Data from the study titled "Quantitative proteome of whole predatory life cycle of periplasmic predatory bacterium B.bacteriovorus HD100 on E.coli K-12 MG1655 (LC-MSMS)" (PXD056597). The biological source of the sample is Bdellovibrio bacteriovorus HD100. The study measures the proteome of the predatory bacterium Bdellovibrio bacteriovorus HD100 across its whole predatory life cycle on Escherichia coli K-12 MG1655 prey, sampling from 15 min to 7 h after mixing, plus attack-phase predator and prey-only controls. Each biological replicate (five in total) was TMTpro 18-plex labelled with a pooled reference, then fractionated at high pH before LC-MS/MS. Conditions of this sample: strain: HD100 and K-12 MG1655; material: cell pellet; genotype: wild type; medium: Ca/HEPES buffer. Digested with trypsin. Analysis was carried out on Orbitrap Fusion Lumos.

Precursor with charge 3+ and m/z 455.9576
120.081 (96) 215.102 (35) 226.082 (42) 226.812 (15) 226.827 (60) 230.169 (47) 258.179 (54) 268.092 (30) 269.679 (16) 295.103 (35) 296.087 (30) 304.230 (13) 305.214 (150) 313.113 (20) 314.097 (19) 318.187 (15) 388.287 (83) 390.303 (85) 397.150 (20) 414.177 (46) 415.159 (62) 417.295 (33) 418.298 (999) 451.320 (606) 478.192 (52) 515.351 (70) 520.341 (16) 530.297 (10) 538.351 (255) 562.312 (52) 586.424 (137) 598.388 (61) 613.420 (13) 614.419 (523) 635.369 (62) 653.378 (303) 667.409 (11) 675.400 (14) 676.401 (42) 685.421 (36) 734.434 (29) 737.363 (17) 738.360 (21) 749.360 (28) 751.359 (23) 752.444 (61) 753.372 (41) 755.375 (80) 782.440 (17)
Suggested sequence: (tmtpro)-LPVVDSK(tmtpro)
Chance of being right: 99%
Modified residues: a TMTpro tag on the N-terminus and a TMTpro tag on K7
Calculated monoisotopic mass: 1364.8524 Da
Precursor mass error: -1.1 ppm
Share of listed intensity explained: 73%
Bonds covered: 6 of 6
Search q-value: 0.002
Protein match: Inosine-5'-monophosphate dehydrogenase (guaB, Q6MLD1)
Location: 181-187
Observed mass: 1364.851 Da
Labelled peaks:
120.081 (96)(?) 215.102 (35)(internal VD) 226.082 (42)(?) 226.812 (15)(?) 226.827 (60)(?) 230.169 (47)(?) 258.179 (54)(?) 268.092 (30)(?) 269.679 (16)(y2^2+) 295.103 (35)(?) 296.087 (30)(?) 304.230 (13)(?) 305.214 (150)(cleaved tag) 313.113 (20)(?) 314.097 (19)(?) 318.187 (15)(y3-H2O^2+) 388.287 (83)(?) 390.303 (85)(a1) 397.150 (20)(?) 414.177 (46)(?) 415.159 (62)(?) 417.295 (33)(?) 418.298 (999)(b1) 451.320 (606)(y1) 478.192 (52)(?) 515.351 (70)(b2) 520.341 (16)(y2-H2O) 530.297 (10)(?) 538.351 (255)(y2) 562.312 (52)(?) 586.424 (137)(a3) 598.388 (61)(?) 613.420 (13)(?) 614.419 (523)(b3) 635.369 (62)(y3-H2O) 653.378 (303)(y3) 667.409 (11)(?) 675.400 (14)(?) 676.401 (42)(?) 685.421 (36)(?) 734.434 (29)(y4-H2O) 737.363 (17)(?) 738.360 (21)(?) 749.360 (28)(?) 751.359 (23)(?) 752.444 (61)(y4) 753.372 (41)(?) 755.375 (80)(?) 782.440 (17)(?)